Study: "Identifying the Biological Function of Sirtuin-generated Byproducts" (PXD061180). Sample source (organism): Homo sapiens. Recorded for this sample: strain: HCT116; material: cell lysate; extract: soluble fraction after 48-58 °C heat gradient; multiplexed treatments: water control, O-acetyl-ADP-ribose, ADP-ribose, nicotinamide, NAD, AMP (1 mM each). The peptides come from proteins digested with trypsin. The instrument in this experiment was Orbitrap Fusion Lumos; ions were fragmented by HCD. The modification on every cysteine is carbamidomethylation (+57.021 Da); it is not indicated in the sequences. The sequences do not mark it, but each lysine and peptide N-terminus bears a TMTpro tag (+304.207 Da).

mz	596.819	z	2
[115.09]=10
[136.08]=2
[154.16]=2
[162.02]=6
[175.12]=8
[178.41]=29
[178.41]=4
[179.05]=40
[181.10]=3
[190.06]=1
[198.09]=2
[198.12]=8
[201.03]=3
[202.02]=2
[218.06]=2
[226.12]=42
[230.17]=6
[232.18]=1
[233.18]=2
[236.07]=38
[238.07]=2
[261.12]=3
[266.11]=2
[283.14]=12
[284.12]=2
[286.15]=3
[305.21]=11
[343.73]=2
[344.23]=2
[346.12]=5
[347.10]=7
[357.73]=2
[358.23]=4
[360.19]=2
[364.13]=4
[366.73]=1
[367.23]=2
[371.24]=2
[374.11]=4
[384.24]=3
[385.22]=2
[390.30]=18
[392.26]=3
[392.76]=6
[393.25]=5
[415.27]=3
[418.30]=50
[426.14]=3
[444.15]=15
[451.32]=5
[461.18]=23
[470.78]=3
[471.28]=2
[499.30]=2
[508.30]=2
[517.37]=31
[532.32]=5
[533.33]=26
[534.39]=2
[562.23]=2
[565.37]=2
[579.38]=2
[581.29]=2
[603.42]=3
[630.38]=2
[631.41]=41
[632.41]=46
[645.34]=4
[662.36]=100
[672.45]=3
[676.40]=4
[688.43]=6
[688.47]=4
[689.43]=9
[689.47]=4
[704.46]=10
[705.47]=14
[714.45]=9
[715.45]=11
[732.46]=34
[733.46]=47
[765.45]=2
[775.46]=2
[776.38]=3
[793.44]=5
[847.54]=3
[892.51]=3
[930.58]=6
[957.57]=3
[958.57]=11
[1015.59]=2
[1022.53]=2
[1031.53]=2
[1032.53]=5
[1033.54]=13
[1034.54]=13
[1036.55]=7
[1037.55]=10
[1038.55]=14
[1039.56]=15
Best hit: IVNTPQGC
Conf.: very high, 99%
Chemical formula: C44[13C]7H86N12[15N]2O16S
Theoretical neutral mass: 1191.6242 Da
Matched intensity: 37%
Cleavages seen: 7 of 7
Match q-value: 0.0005
Peptide ends: one end was not made by the enzyme
Order not shown by the fragments: none
Annotation: y1 at 179.05, y2-H2O at 218.06, y2 at 236.07, int. PQG at 283.14, cleaved tag at 305.21, y3-H2O at 346.12, y3-NH3 at 347.10, y3 at 364.13, a1 at 390.30, b1 at 418.30, y4-NH3 at 444.15, y4 at 461.18, b2 at 517.37, y5 at 562.23, a3 at 603.42, b3 at 631.41, a4 at 704.46, b4-H2O at 714.45, b4 at 732.46, b6 at 957.57